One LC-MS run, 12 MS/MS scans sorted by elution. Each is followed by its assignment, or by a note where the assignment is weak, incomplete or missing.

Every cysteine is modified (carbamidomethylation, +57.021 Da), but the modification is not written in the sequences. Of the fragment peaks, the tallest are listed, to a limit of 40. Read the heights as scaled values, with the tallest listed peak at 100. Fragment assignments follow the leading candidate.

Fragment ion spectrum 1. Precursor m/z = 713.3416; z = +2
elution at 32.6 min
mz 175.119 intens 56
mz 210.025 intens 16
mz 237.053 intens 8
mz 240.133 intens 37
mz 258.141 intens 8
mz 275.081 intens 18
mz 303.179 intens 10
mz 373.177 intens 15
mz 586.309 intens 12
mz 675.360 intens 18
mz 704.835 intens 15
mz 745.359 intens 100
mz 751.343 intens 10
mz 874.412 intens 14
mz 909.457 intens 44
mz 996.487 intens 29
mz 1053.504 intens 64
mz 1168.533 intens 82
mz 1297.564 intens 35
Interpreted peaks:
1168.53  y_10
1053.50  y_9
175.12  y_1
909.46  y_7
240.13  b_2-H2O
1297.56  y_11
996.49  y_8
675.36  y_5
373.18  b_3
704.84  precursor-NH3^2
586.31  y_4-H2O
303.18  y_2
258.14  b_2
Top hit: KEDGSYAAW[+15.9949]VQR 0.70

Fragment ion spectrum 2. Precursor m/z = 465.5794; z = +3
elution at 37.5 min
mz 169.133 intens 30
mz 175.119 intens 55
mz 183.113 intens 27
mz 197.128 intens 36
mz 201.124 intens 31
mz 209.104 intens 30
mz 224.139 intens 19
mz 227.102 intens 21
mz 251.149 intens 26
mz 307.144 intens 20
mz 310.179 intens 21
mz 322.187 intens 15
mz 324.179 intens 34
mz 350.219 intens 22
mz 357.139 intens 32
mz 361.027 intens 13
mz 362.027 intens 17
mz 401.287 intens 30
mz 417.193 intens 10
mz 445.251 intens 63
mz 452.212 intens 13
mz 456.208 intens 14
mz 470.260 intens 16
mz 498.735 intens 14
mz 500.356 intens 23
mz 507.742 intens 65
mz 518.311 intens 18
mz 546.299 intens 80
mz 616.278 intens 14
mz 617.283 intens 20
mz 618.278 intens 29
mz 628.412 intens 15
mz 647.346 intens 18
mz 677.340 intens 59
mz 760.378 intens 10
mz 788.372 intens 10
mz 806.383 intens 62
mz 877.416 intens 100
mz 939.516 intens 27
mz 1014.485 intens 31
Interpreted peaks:
877.42  y_8
546.30  y_5
507.74  y_9^2
445.25  y_4
806.38  y_7
677.34  y_6
175.12  y_1
197.13  int PV
1014.49  y_9
209.10  int HA
169.13  int PV-CO
251.15  int IH
350.22  int VIH
647.35  int PVIHAE
518.31  b_5
322.19  int IHA
498.74  y_9-H2O^2
788.37  y_7-H2O
Top hit: APVIHAEMTGNVR 0.99

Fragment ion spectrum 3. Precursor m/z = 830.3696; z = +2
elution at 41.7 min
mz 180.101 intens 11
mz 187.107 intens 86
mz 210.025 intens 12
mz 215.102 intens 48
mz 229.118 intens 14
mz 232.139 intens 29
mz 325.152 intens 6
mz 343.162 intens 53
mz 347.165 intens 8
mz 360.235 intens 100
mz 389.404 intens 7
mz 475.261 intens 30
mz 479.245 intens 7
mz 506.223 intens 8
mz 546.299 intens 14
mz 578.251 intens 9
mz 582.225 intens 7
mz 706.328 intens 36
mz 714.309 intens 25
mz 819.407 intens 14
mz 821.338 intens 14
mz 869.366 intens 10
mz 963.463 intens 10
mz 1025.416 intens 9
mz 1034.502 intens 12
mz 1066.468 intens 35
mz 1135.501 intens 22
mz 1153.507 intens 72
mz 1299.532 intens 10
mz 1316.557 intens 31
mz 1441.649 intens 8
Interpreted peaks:
360.24  y_3
187.11  a_2
1153.51  y_10
343.16  b_3
215.10  b_2
706.33  y_6
1066.47  y_9
1316.56  y_11
475.26  y_4
714.31  y_12-NH3^2
1135.50  y_10-H2O
546.30  y_5
819.41  y_7
1299.53  y_11-NH3
506.22  b_4
325.15  b_3-H2O
Top hit: DVQYSSCLCAN[+0.9840]GRK via the M+1 peak 0.35

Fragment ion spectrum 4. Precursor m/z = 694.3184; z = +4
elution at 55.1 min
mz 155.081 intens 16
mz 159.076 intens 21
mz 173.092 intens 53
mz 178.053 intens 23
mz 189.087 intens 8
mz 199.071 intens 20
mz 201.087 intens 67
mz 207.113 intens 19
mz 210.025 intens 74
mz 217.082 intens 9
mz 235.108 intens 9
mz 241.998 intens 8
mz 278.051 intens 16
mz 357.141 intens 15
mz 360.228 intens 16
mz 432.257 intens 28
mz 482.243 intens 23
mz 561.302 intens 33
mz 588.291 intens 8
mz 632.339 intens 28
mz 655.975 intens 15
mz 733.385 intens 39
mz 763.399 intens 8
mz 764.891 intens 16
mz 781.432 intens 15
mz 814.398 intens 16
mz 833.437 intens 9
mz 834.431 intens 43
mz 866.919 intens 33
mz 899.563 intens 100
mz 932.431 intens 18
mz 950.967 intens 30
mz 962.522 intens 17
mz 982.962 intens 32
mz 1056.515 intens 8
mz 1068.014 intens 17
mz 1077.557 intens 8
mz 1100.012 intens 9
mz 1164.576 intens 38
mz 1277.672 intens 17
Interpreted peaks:
201.09  b_2
173.09  a_2
834.43  y_8
733.39  y_7
1164.58  y_11
866.92  y_16^2
561.30  y_5
982.96  y_18^2
950.97  y_18-CH4SO^2
432.26  y_4
632.34  y_6
159.08  int TG
199.07  int SE-H2O
207.11  int SF-CO
932.43  y_17^2
1068.01  y_20-CH4SO^2
962.52  y_9
1277.67  y_12
764.89  y_14^2
217.08  int SE
235.11  int SF
1100.01  y_20^2
189.09  int SE-CO
1077.56  y_10
Top hit: AETGSESFTMGM[+15.9949]NHLSDKTTAEVTGR via the M+1 peak 0.95

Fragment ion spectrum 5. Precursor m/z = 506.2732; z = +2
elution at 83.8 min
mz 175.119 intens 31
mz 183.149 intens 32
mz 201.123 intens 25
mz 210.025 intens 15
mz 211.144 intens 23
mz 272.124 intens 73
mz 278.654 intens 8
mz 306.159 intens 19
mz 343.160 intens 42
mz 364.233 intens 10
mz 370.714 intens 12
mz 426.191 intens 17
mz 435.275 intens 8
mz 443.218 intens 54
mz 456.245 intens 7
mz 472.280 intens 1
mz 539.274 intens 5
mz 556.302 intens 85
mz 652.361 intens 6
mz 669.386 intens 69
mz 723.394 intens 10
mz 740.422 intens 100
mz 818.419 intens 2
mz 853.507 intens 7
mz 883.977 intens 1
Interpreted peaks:
740.42  y_6
556.30  y_4
272.12  b_2
669.39  y_5
443.22  y_3
343.16  b_3
175.12  y_1
306.16  y_2
426.19  y_3-NH3
370.71  y_6^2
364.23  int LLH
723.39  y_6-NH3
278.65  y_4^2
456.25  b_4
853.51  y_7
652.36  y_5-NH3
539.27  y_4-NH3
Top hit: [+43.0058]-DIALLHMR 0.90

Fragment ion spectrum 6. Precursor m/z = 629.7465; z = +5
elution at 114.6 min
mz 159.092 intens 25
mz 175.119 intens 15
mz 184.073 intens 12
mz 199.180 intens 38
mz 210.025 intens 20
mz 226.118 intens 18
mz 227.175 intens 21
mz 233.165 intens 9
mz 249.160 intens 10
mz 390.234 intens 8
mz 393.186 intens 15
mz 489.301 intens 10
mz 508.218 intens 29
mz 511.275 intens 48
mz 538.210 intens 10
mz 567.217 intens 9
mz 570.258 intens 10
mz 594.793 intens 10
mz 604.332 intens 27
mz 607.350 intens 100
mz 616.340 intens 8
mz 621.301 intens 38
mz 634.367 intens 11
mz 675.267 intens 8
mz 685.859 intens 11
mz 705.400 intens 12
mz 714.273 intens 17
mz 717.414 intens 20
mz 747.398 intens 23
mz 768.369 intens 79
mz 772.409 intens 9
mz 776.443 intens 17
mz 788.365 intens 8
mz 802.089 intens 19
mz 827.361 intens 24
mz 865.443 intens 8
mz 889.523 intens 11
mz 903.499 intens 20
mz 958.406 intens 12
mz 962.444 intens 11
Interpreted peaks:
199.18  a_2
604.33  y_5
159.09  imm(W)
227.18  b_2
903.50  y_7
717.41  y_6
634.37  b_5-H2O
489.30  b_4
390.23  y_3
Top hit: LLVYYILHGEKTPELVADSVWIDVKDK via the M+1 peak 0.60

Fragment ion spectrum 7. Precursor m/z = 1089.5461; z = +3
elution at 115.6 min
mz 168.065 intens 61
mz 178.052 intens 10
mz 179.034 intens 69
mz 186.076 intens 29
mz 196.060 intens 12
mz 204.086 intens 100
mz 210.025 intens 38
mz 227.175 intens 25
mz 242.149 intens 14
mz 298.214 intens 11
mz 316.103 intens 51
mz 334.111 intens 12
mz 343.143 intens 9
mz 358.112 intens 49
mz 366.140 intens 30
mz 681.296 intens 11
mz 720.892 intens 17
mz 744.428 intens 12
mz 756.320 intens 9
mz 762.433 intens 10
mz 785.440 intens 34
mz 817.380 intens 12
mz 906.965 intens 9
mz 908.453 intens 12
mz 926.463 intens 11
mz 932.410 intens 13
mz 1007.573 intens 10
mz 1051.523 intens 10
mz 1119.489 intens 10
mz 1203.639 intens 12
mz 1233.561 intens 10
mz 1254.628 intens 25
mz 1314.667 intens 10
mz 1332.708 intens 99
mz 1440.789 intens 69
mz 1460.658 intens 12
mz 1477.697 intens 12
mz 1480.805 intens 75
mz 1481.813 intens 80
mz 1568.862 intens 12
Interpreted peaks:
1332.71  y_14
932.41  b_8
817.38  b_7
744.43  y_8-H2O
762.43  y_8
1314.67  y_14-H2O
1233.56  b_11
1051.52  y_11
Top hit: ARLESMEN[+0.9840]GMLQVQMTIPALSSDASATATLK via the M+1 peak 0.55

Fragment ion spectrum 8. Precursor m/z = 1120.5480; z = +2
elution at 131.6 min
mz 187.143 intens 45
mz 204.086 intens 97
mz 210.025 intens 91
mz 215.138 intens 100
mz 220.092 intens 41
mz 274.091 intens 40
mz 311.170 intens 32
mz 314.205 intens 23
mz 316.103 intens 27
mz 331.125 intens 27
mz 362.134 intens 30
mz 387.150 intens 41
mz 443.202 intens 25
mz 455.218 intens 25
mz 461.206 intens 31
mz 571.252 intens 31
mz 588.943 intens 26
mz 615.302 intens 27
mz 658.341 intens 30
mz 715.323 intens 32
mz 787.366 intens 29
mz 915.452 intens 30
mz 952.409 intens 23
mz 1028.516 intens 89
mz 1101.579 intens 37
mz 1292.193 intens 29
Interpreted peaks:
215.14  b_2
1028.52  b_9
187.14  a_2
220.09  y_2
387.15  int QEE
461.21  int SMLE
658.34  b_6
915.45  b_8
331.13  y_3-H2O
314.21  b_3
Top hit: TIVSQEEQIYQLQSMLESN 0.90

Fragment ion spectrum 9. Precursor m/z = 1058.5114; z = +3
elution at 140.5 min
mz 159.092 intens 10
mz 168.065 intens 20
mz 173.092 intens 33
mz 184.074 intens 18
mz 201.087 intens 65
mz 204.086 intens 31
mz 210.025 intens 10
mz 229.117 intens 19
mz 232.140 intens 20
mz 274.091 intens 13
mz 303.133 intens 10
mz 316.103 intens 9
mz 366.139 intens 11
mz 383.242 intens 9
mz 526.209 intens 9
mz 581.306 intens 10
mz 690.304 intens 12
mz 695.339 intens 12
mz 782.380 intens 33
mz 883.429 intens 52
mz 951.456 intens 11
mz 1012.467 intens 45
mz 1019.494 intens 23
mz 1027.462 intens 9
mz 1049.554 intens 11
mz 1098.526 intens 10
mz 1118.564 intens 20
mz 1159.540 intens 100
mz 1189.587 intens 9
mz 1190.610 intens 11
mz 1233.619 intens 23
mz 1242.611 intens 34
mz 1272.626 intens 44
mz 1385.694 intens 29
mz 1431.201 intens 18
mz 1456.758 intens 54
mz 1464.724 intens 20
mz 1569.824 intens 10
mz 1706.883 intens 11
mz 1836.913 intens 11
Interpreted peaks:
1159.54  y_10
201.09  b_2
1456.76  y_13
883.43  y_8
1012.47  y_9
1272.63  y_11
1242.61  y_22^2
782.38  y_7
173.09  a_2
1385.69  y_12
1233.62  y_22-H2O^2
232.14  y_2
229.12  int ID
695.34  y_6
690.30  b_6
951.46  b_17^2
1706.88  y_15
1569.82  y_14
581.31  y_5
526.21  b_5-NH3
Top hit: AEIDNFFETN[+0.9840]GVEHLALIFETSNSYVGR 0.75

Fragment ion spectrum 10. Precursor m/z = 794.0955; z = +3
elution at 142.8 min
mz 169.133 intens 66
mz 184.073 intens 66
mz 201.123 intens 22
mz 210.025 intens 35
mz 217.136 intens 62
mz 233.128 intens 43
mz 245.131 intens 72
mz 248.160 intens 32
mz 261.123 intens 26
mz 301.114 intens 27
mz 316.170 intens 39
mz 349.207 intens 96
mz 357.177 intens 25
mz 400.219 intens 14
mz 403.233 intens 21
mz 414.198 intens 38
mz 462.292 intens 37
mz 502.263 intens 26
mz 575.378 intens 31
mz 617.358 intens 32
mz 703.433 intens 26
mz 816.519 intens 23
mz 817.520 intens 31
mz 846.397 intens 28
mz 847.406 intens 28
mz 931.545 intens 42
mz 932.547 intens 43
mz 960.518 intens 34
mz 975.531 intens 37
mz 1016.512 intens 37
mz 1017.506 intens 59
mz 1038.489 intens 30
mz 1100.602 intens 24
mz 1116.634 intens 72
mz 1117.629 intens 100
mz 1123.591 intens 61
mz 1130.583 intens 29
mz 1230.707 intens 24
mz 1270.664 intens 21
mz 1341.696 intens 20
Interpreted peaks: nothing assigned
Top hit: no confident match

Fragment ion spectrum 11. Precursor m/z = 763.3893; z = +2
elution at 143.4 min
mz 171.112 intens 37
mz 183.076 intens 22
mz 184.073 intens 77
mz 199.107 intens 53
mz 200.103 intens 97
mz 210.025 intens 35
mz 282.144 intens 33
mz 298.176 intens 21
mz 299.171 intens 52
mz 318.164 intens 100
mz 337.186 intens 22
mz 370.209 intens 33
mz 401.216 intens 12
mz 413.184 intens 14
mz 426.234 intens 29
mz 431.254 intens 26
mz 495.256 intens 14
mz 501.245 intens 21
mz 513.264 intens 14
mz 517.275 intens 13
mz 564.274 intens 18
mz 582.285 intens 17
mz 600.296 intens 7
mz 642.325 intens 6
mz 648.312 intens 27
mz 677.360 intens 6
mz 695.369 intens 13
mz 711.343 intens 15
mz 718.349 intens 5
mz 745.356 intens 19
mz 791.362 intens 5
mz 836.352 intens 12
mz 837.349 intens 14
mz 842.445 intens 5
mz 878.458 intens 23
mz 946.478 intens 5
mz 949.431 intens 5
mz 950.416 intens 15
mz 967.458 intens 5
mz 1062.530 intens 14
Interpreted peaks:
200.10  b_2
299.17  b_3
370.21  b_4
282.14  b_3-NH3
426.23  int PLSGA
648.31  b_6
878.46  y_9
183.08  b_2-NH3
501.25  b_5
298.18  int PLS
745.36  b_7
513.26  int PLSGAS
Top hit: AQVAMFPLSGASSLF 0.90

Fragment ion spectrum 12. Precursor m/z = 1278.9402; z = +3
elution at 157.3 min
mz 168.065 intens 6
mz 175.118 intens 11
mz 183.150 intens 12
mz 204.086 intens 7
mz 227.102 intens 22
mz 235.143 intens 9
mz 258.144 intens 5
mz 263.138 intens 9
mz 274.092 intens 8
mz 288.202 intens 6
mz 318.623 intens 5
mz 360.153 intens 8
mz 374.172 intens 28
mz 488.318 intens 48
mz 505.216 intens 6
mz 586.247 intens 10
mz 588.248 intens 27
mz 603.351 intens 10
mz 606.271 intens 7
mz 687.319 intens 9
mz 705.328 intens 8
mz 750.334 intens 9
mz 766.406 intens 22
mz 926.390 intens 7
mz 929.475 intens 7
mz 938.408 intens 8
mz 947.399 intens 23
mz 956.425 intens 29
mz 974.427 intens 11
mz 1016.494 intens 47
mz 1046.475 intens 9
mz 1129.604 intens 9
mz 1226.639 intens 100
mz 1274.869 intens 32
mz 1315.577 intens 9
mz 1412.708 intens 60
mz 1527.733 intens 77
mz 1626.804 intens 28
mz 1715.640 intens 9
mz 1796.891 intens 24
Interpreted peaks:
1226.64  y_10
1527.73  y_13
1412.71  y_12
488.32  y_4
1016.49  y_8
956.43  b_9-H2O
1626.80  y_14
374.17  int FPE
1796.89  y_16
766.41  y_6
227.10  int PE
974.43  b_9
175.12  y_1
586.25  int PDFPE
603.35  y_5
235.14  a_2
263.14  b_2
1129.60  y_9
1315.58  b_12-H2O
360.15  int PDF
705.33  int PEFMTV
929.48  y_7
288.20  y_2
258.14  int TVG
Top hit: YVYTATSGMPDFPEFMTVGLVN[+0.9840]GEPISYYDSIIR via the M+1 peak 0.90

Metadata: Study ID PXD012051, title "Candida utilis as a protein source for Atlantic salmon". Sample origin: Salmo salar. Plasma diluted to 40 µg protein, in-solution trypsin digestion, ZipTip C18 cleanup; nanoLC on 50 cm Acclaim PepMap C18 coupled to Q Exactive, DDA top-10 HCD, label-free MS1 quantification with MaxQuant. Digestion: trypsin. The instrument in this experiment was Q Exactive.